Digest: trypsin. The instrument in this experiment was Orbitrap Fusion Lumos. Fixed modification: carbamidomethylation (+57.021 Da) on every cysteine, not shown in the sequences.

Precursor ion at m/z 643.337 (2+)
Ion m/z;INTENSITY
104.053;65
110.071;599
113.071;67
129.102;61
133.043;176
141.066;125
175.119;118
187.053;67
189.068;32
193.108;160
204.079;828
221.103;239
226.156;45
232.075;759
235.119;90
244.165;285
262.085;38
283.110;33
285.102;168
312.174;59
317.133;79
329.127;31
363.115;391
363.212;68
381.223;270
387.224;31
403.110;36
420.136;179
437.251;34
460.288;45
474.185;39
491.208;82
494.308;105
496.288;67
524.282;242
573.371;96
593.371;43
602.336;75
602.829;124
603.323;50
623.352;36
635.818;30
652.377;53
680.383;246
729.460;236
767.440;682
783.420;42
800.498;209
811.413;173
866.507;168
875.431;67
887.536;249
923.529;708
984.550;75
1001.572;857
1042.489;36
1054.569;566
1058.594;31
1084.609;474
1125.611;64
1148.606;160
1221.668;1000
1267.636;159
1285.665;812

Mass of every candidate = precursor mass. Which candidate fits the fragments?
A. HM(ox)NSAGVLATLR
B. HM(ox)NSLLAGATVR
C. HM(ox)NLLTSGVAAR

The answer is HM(ox)NSAGVLATLR, option A. Matched b and y ions: 9 for A, 6 for B and 5 for C.

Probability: 99%
Annotation:
104.053 M immonium
110.071 H immonium
175.119 y1
221.103 b2-CH4SO
285.102 b2
460.288 y4
573.371 y5
729.460 y7
800.498 y8
887.536 y9
984.550 y10-NH3
1001.572 y10
1084.609 y11-CH4SO
1148.606 y11
1285.665 p